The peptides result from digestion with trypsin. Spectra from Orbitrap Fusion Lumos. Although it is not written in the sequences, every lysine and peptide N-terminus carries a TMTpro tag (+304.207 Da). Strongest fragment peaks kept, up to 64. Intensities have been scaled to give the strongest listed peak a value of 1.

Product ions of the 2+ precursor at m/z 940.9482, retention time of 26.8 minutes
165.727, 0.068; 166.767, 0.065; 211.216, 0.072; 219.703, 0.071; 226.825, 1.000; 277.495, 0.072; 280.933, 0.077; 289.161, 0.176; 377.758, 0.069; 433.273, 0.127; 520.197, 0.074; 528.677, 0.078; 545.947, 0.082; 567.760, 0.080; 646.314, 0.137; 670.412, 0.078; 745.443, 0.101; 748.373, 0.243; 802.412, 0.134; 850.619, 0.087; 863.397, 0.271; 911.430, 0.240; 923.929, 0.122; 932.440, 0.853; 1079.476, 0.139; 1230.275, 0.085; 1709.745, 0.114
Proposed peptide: QAEDESDREVEGGR
Probability correct: 0.90
Competing matches: n/a
Mods: only the fixed ones; Calculated mass: 1879.8833 Da; Error: -0.7 ppm; Matched intensity: 38%; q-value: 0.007; Observed mass: 1879.882 Da; Order taken from the database: A2-D4, E5-D7, E9-E11, G12-R14
Peak assignments: {"289.161": "y3", "646.314": "y6", "802.412": "y7", "433.273": "b1", "748.373": "b4", "1079.476": "b7", "932.440": "p-NH3++"}